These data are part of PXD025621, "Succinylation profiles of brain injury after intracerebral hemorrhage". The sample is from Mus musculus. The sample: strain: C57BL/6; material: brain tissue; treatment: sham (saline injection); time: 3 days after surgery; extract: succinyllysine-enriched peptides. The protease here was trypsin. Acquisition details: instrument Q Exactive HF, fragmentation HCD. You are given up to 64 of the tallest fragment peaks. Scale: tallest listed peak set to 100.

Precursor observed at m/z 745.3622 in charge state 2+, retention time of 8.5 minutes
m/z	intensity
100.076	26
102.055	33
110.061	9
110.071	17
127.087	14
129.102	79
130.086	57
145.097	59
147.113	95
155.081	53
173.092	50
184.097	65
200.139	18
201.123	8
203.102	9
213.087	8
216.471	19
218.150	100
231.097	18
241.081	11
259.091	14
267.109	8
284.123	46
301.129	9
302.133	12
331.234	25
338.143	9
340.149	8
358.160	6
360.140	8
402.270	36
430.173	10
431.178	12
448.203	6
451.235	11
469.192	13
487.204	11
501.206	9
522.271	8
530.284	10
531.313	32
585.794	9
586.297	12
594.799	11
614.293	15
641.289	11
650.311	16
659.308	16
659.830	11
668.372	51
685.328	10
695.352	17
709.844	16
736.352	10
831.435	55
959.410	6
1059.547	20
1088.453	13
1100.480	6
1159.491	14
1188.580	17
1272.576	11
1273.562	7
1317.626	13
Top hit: ATEEK(+100.02)YHEALAK, good, 90%
PTMs: succinylation on K5
Elemental formula: C65H100N16O24
Theoretical neutral mass: 1488.7096 Da
Mass error: +0.1 ppm
Share of listed intensity explained: 82%
Bonds covered: 11 of 11
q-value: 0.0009
Measured neutral mass: 1488.710 Da
Termini: one end was not made by the enzyme
Order taken from the database: none
Peak annotations: 102.055: imm. E; 110.071: imm. H; 129.102: y1-H2O+; 130.086: y1-NH3+; 145.097: a2+; 147.113: y1+; 155.081: b2-H2O+; 173.092: b2+; 200.139: y2-H2O+; 201.123: y2-NH3+; 203.102: int. TE-CO; 213.087: int. TE-H2O; 218.150: y2+; 231.097: int. TE; 241.081: int. EE-H2O; 259.091: int. EE; 267.109: int. HE; 284.123: b3-H2O+; 301.129: int. YH; 302.133: b3+; 331.234: y3+; 338.143: int. HEA; 340.149: int. EK(+100.02)-H2O; 358.160: int. EK(+100.02); 360.140: int. TEE; 402.270: y4+; 430.173: int. YHE; 431.178: b4+; 469.192: int. EEK(+100.02)-H2O; 487.204: int. EEK(+100.02); 501.206: int. YHEA; 531.313: y5+; 585.794: y9-H2O++; 586.297: y9-H2O++ M+1; 594.799: y9++; 650.311: y10-H2O++; 668.372: y6+; 709.844: y11++; 736.352: precursor-H2O++; 831.435: y7+; 959.410: b7+; 1059.547: y8+; 1088.453: b8+; 1159.491: b9+; 1188.580: y9+; 1272.576: b10+; 1317.626: y10+